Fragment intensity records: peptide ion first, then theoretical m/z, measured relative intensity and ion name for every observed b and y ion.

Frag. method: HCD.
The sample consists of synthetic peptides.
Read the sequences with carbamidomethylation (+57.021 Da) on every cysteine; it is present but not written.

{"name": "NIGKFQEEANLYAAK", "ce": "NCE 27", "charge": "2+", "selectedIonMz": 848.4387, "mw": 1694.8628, "peaks": [[147.1128,120,"y1"],[218.1499,180,"y2"],[228.1343,340,"b2"],[285.1557,120,"b3"],[289.1870,280,"y3"],[413.2507,110,"b4"],[452.2504,200,"y4"],[509.2536,20,"b9++"],[560.3191,230,"b5"],[565.3344,50,"y5"],[566.2751,90,"b10++"],[622.8171,160,"b11++"],[642.3170,10,"y11++"],[679.3774,90,"y6"],[688.3777,110,"b6"],[704.3488,50,"b12++"],[706.3644,260,"y12++"],[734.8752,1000,"y13++"],[739.8674,70,"b13++"],[750.4145,140,"y7"],[775.3859,20,"b14++"],[791.4172,190,"y14++"],[817.4203,70,"b7"],[879.4570,200,"y8"],[946.4629,50,"b8"],[1008.4996,270,"y9"],[1017.5000,80,"b9"],[1131.5430,50,"b10"],[1136.5582,330,"y10"],[1244.6270,120,"b11"],[1283.6266,720,"y11"],[1407.6903,60,"b12"],[1411.7216,50,"y12"],[1468.7430,230,"y13"],[1478.7274,60,"b13"]]}

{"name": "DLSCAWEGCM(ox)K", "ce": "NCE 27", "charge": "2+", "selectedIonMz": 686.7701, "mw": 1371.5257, "peaks": [[147.1128,60,"y1"],[229.1183,510,"b2"],[294.1482,100,"y2"],[316.1503,170,"b3"],[454.1789,80,"y3"],[476.1810,40,"b4"],[511.2003,630,"y4"],[529.1986,240,"y8++"],[547.2181,140,"b5"],[572.7147,280,"y9++"],[629.2567,20,"y10++"],[640.2429,600,"y5"],[733.2974,70,"b6"],[826.3222,1000,"y6"],[862.3400,70,"b7"],[897.3593,810,"y7"],[1057.3900,400,"y8"],[1144.4220,600,"y9"]]}

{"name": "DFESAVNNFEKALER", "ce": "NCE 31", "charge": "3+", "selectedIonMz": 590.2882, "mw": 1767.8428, "peaks": [[175.1190,105,"y1"],[263.1026,421,"b2"],[304.1616,53,"y2"],[392.1452,88,"b3"],[417.2456,88,"y3"],[488.2827,158,"y4"],[503.7694,88,"y8++"],[560.7909,438,"y9++"],[610.3251,456,"y10++"],[616.3777,123,"y5"],[645.8437,404,"y11++"],[689.3597,1000,"y12++"],[753.8810,702,"y13++"],[892.4887,158,"y7"],[1006.5316,158,"y8"],[1120.5746,246,"y9"],[1219.6429,53,"y10"]]}

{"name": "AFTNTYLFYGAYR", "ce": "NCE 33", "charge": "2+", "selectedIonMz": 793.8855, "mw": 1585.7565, "peaks": [[175.1190,250,"y1"],[219.1128,390,"b2"],[320.1605,100,"b3"],[338.1823,90,"y2"],[409.2194,60,"y3"],[434.2034,50,"b4"],[466.2408,400,"y4"],[535.2511,60,"b5"],[629.3042,570,"y5"],[776.3726,1000,"y6"],[811.3985,10,"b7"],[889.4567,1000,"y7"],[1052.5200,740,"y8"],[1153.5676,390,"y9"],[1249.5887,60,"b11"],[1267.6106,280,"y10"],[1368.6583,210,"y11"]]}

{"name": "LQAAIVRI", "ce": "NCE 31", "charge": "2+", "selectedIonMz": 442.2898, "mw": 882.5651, "peaks": [[132.1019,60,"y1"],[242.1499,220,"b2"],[250.6814,10,"y4++"],[288.2030,40,"y2"],[313.1870,50,"b3"],[376.7425,140,"b7++"],[387.2714,130,"y3"],[500.3555,90,"y4"],[571.3926,240,"y5"],[642.4297,1000,"y6"],[770.4883,110,"y7"]]}

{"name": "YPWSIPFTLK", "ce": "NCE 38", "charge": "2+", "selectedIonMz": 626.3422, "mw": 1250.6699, "peaks": [[147.1128,190,"y1"],[260.1969,120,"y2"],[261.1234,130,"b2"],[361.2445,190,"y3"],[508.3130,50,"y4"],[534.2347,50,"b4"],[544.8106,60,"y9++"],[605.3657,1000,"y5"],[647.3188,30,"b5"],[718.4498,80,"y6"],[805.4818,350,"y7"],[991.5612,240,"y8"],[1088.6139,20,"y9"]]}

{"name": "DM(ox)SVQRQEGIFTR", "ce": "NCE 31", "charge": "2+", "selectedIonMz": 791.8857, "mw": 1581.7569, "peaks": [[175.1190,302,"y1"],[263.0696,31,"b2"],[276.1666,31,"y2"],[350.1017,31,"b3"],[367.1685,21,"b6++"],[423.2350,83,"y3"],[449.1701,21,"b4"],[593.3406,250,"y5"],[617.3386,31,"y10++"],[660.8546,115,"y11++"],[722.3832,62,"y6"],[733.3298,21,"b6"],[734.3723,1000,"y12++"],[850.4418,83,"y7"],[990.4309,135,"b8"],[1160.5365,73,"b10"]]}

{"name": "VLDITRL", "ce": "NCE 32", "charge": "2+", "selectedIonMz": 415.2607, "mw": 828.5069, "peaks": [[132.1019,30,"y1"],[213.1598,80,"b2"],[288.2030,10,"y2"],[328.1867,30,"b3"],[389.2507,130,"y3"],[502.3347,280,"y4"],[617.3617,1000,"y5"],[730.4457,310,"y6"]]}

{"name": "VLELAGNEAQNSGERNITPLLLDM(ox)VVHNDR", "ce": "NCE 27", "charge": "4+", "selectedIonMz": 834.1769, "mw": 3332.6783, "peaks": [[175.1190,200,"y1"],[213.1598,750,"b2"],[271.1275,33,"y4++"],[290.1459,33,"y2"],[342.2024,767,"b3"],[404.1888,100,"y3"],[443.7136,83,"y7++"],[455.2864,167,"b4"],[501.2271,33,"y8++"],[526.3235,133,"b5"],[541.2477,217,"y4"],[557.7691,33,"y9++"],[614.3112,33,"y10++"],[640.3162,167,"y5"],[719.3796,283,"y12++"],[732.3795,17,"y19+++"],[739.3846,83,"y6"],[769.9034,67,"y13++"],[770.3937,183,"y20+++"],[784.8868,17,"b15++"],[813.0800,133,"y21+++"],[826.4305,67,"b8"],[836.7590,267,"y22+++"],[879.7732,133,"y23+++"],[886.4200,83,"y7"],[917.7875,233,"y24+++"],[936.7946,1000,"y25+++"],[960.4737,917,"y26+++"],[977.5062,83,"b27+++"],[997.5005,33,"b19++"],[998.1683,350,"y27+++"],[1001.4469,150,"y8"],[1041.1825,350,"y28+++"],[1054.0426,33,"b20++"],[1078.8772,33,"y29+++"],[1114.5310,133,"y9"],[1155.0869,67,"y20++"],[1219.1162,67,"y21++"],[1224.6401,50,"b23++"],[1227.6150,50,"y10"],[1254.6348,50,"y22++"],[1319.1561,50,"y23++"],[1437.7518,133,"y12"]]}